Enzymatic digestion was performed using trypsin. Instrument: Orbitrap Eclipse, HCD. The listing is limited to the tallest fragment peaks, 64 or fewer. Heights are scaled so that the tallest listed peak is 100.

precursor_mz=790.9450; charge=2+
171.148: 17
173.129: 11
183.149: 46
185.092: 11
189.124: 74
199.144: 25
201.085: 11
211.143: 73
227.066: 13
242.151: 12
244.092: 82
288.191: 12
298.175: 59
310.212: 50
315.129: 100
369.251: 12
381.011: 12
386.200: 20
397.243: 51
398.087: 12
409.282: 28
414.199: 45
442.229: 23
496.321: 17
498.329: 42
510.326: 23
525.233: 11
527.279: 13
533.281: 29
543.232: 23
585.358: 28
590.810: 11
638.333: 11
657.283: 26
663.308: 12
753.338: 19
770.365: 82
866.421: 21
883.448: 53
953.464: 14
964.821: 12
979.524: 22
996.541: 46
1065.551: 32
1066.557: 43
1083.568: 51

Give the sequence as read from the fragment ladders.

Since the precursor at m/z 790.9450 has charge 2+, its neutral mass is 1579.875 Da.

Take water plus a proton (19.018) as the start and read the y series from the C-terminus:
y2 189.124: +170.106 = a gap consistent with A + V, or G + L/I
y3 288.191: +99.067 = V
y5 498.329: +210.138 = a gap consistent with L/I + P
y6 585.358: +87.029 = S
From the end of the y ladder to the whole peptide (MH+): 995.52 = an unread stretch

b ladder, starting at 1.007 for a proton, read from the N-terminus:
b2 244.092: +243.085 = a gap consistent with D + Q, or E + N, or G + W
b3 315.129: +71.037 = A
b4 414.199: +99.070 = V
b5 543.232: +129.033 = E
b6 657.283: +114.051 = N
b7 770.365: +113.082 = L/I
b8 883.448: +113.083 = L/I
b9 996.541: +113.093 = L/I
b10 1083.568: +87.027 = S

Result: {243.085}AVENLLLS{210.138}V{170.106}, incomplete where a mass is shown. Read L as L or I.

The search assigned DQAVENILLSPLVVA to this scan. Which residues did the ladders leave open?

Gap 243.085 -> DQ (243.086)
Gap 210.138 -> PL (210.137)
Gap 170.106 -> VA (170.106)
The whole peptide comes to 1579.882 Da, against 1579.875 measured.

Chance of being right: 0.99
Peaks accounted for: 171.148 -> internal VV-CO, 183.149 -> internal PL-CO, 185.092 -> internal SP, 189.124 -> y2, 199.144 -> internal VV, 211.143 -> internal PL, 227.066 -> b2-NH3, 244.092 -> b2, 288.191 -> y3, 298.175 -> internal LSP, 310.212 -> internal PLV, 315.129 -> b3, 386.200 -> a4, 397.243 -> internal SPLV, 409.282 -> internal PLVV, 414.199 -> b4, 498.329 -> y5, 525.233 -> b5-H2O, 543.232 -> b5, 585.358 -> y6, 657.283 -> b6, 753.338 -> b7-NH3, 770.365 -> b7, 866.421 -> b8-NH3, 883.448 -> b8, 996.541 -> b9, 1065.551 -> b10-H2O, 1083.568 -> b10